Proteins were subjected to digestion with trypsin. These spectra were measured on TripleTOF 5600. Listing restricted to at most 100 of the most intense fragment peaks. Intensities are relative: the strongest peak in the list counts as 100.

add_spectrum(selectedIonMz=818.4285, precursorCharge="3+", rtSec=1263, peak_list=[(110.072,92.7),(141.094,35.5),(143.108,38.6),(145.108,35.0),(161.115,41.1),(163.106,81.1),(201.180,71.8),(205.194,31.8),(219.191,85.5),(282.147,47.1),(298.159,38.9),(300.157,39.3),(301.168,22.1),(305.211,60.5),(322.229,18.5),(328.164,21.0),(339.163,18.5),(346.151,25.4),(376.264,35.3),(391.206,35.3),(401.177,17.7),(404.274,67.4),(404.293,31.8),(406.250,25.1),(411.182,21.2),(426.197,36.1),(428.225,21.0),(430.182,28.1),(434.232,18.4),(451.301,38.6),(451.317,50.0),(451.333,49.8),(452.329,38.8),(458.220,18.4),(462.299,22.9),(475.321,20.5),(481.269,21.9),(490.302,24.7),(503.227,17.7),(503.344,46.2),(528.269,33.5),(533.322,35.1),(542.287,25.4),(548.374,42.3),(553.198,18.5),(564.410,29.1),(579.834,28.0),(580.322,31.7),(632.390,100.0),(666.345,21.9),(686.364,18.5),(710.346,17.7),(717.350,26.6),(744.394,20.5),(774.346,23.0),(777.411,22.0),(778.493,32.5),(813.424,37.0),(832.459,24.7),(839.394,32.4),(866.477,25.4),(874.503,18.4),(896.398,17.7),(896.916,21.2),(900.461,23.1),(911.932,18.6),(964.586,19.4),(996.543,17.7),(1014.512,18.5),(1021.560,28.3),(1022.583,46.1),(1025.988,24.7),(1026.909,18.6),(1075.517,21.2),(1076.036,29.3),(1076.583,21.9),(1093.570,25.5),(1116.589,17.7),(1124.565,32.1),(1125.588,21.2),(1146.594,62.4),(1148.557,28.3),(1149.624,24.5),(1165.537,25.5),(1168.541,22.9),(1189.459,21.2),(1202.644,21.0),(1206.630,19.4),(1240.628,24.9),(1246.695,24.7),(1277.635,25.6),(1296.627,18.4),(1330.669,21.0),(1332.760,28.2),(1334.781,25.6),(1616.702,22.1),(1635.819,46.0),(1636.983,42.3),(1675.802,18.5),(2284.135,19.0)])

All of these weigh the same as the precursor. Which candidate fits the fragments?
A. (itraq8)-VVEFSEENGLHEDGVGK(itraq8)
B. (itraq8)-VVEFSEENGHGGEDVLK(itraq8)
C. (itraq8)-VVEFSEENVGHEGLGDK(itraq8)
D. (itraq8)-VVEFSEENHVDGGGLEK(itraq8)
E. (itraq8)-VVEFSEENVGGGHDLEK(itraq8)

(itraq8)-VVEFSEENGHGGEDVLK(itraq8), option B. Tally of matched b and y ions: 7 for A, 10 for B, 7 for C, 6 for D and 7 for E.

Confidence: firm
Identified fragments: 451.317 y1; 564.410 y2; 778.493 y4; 1021.560 y7; 579.834 y8^2; 404.274 b1; 503.344 b2; 632.390 b3; 866.477 b5; 1124.565 b7; 1675.802 b13; 1277.635 b9-18; 110.072 imm(H); 305.211 whole tag